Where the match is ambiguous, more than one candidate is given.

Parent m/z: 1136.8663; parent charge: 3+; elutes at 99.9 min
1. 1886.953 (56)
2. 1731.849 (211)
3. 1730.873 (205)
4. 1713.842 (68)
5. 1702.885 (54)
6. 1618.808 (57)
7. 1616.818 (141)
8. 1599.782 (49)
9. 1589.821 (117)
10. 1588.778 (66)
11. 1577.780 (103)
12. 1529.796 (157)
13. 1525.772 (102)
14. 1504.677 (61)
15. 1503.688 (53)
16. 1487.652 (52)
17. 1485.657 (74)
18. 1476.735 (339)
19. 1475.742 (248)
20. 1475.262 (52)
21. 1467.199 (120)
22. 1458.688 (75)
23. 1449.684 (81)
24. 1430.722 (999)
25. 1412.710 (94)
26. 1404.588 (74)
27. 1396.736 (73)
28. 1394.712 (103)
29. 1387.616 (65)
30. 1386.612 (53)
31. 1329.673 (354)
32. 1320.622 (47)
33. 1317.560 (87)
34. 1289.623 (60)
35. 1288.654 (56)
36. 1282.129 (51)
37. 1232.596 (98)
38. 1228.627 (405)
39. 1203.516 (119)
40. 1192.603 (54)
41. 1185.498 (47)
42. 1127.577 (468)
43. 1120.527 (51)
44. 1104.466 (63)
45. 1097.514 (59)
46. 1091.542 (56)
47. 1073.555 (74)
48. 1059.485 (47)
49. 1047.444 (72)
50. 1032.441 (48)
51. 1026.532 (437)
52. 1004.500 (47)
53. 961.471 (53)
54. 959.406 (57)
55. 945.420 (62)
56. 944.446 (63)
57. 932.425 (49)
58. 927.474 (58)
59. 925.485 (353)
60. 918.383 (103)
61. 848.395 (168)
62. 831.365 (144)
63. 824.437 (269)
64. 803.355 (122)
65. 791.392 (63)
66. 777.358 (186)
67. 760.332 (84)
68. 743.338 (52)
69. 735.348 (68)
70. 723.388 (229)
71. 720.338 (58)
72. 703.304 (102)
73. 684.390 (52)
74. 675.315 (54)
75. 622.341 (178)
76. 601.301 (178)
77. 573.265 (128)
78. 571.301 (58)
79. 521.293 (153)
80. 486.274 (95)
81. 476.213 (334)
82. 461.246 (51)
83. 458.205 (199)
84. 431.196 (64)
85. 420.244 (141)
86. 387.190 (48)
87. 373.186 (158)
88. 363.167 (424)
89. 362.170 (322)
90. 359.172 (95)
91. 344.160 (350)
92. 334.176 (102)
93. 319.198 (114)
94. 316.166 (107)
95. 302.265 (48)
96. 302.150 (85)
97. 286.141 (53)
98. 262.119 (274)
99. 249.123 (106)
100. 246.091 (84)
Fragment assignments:
y3 +TAK 319.198
y4 +T 420.244
y5 +T 521.293
y6 +T 622.341
y7 +T 723.388
y8 +T 824.437
y9 +T 925.485
y10 +T 1026.532
y11 +T 1127.577
y12 +T 1228.627
y13 +T 1329.673
y14 +T 1430.722
y15 +V 1529.796
y16 +S 1616.818
y17 +N 1730.873
y19 +GV 1886.953
y29++ 1467.199
b3 +(+42.01)-ATF 362.170
b4 +N 476.213
b5 +P 573.265
b6 +F 720.338
b7 +G 777.358
b8 +A 848.395
b9 +L 961.471
y14-H2O 1412.710
y16-NH3 1599.782
y17-NH3 1713.842
y29-NH3++ 1458.688
b3-H2O 344.160
b4-H2O 458.205
b6-NH3 703.304
b7-NH3 760.332
b8-NH3 831.365
b9-NH3 944.446
b10-NH3 1059.485
a3 334.176
internal TF 249.123
internal FN 262.119
internal EGV 286.141
internal PFG 302.150
internal FNP 359.172
internal TFN 363.167
internal PFGA 373.186
internal ALDS 387.190
internal PFGAL 486.274
internal PFGALD 601.301
Peptide call: (+42.01)-ATFNPFGALDSDDEGVNSVTTTTTTTTTTTTAK
Match confidence: 99%
PTMs: acetylation on the N-terminus | Chemical formula: C143H226N36O60 | Precursor error: +0.9 ppm | Share of listed intensity explained: 68% | Cleavages seen: 23 of 32 | Protein match: Hyaluronan/mRNA-binding protein domain-containing protein (Esi_0378_0023, D7FZM3) | Protein positions: 2-34

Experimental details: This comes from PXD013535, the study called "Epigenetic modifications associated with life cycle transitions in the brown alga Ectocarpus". Species of origin: Ectocarpus siliculosus. The peptides result from digestion with trypsin. The measurements used Q Exactive HF-X as the mass spectrometer and HCD for fragmentation.